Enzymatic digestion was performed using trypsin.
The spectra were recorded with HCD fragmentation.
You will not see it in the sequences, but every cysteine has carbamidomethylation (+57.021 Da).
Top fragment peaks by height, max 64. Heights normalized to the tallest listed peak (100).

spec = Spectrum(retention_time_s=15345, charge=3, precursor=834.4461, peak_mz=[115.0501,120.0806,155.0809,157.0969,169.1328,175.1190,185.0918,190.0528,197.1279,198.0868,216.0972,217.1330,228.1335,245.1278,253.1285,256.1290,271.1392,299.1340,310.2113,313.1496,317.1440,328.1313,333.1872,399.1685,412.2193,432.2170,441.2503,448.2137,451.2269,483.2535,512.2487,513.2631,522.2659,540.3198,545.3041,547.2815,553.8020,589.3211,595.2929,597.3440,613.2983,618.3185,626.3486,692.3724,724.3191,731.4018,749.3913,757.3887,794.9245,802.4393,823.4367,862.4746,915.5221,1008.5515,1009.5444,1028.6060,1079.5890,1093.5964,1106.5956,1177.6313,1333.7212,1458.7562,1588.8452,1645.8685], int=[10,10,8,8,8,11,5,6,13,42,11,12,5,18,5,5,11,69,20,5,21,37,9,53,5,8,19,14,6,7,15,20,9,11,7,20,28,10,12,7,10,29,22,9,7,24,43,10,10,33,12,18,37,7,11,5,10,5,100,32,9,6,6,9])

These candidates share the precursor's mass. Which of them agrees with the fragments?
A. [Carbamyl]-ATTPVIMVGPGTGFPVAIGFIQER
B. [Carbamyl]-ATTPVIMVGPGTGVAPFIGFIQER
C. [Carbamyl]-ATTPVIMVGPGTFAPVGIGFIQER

B
In terms of matched b and y ions, the counts are 17 for A, 22 for B and 17 for C.

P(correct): 0.99
Peaks accounted for: 115.0501 b1 | 120.0806 Imm-F | 155.0809 internal GP | 157.0969 internal VG | 169.1328 internal PV-CO | 175.1190 y1 | 197.1279 internal PV | 198.0868 b2-H2O | 216.0972 b2 | 217.1330 internal PF-CO | 228.1335 internal GVA | 245.1278 internal PF | 256.1290 internal PGT | 299.1340 b3-H2O | 310.2113 internal PVI | 313.1496 internal GPGT | 317.1440 b3 | 412.2193 internal PGTGV | 432.2170 y3 | 441.2503 internal PVIM | 483.2535 internal PGTGVA | 513.2631 b5 | 540.3198 internal PVIMV | 545.3041 y4 | 553.8020 y9^2 | 589.3211 y10^2 | 597.3440 internal PVIMVG | 626.3486 b6 | 692.3724 y5 | 749.3913 y6 | 757.3887 b7 | 794.9245 y15^2 | 823.4367 y16^2 | 862.4746 y7 | 1009.5444 y8 | 1106.5956 y9 | 1177.6313 y10 | 1333.7212 y12 | 1588.8452 y15 | 1645.8685 y16